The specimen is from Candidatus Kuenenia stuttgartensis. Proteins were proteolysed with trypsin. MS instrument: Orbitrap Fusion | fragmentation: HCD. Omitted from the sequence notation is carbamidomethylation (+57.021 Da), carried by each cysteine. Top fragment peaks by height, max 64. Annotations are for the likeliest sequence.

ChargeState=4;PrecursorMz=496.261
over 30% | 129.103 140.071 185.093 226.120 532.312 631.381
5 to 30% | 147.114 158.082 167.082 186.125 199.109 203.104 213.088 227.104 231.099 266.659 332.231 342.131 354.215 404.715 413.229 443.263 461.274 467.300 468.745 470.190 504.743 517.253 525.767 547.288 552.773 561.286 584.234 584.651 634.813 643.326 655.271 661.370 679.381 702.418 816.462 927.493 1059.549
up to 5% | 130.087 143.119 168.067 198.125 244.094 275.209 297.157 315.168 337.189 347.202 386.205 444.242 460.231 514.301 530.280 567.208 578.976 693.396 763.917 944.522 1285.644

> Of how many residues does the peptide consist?
18 residues long.

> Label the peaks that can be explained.
y5 = 532.312 | y6 = 631.381 | y1-H2O = 129.103 | int. PQ = 226.120 | y12 2+ = 643.326 | y3 = 332.231 | int. GK = 186.125 | a2 = 203.104 | int. PQK = 354.215 | y4 = 461.274 | y7 = 702.418 | b2-H2O = 213.088 | y8 = 816.462 | b6-H2O = 679.381 | int. PQKL = 467.300 | y16 3+ = 584.651 | int. PED = 342.131 | int. PEDQN = 584.234 | b2 = 231.099 | int. PE = 227.104 | int. PEDQNA = 655.271 | y1 = 147.114 | y10 = 1059.549 | int. PEDQ = 470.190 | y5 2+ = 266.659 | y4-H2O = 443.263 | y9-NH3 = 927.493 | int. TP = 199.109 | y12-NH3 2+ = 634.813 | y2 = 275.209 | int. PQ-CO = 198.125 | y14 2+ = 763.917 | y12 = 1285.644 | y9 = 944.522 | int. DQ = 244.094 | int. PQKLPE = 693.396 | int. AEGK = 386.205 | int. EGK-H2O = 297.157 | y10 2+ = 530.280 | y5-H2O = 514.301 | y1-NH3 = 130.087 | int. EGK = 315.168

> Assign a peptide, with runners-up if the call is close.
1. ETPQKLPEDQNAVAEGKK (high)

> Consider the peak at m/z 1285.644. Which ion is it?
The peak at m/z 1285.644 is assigned to y12, which represents the last 12 residues (PEDQNAVAEGKK), charge 1+.

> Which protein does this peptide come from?
Hypothetical (Diheme) protein (KsCSTR_07910, Q1PZE8, Kuenenia stuttgartiensis), residues 45 to 62; number of other genes with the same peptide: 1.

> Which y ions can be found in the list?
y1, y2, y3, y4, y5, y6, y7, y8, y9, y10, y12, y14 and y16.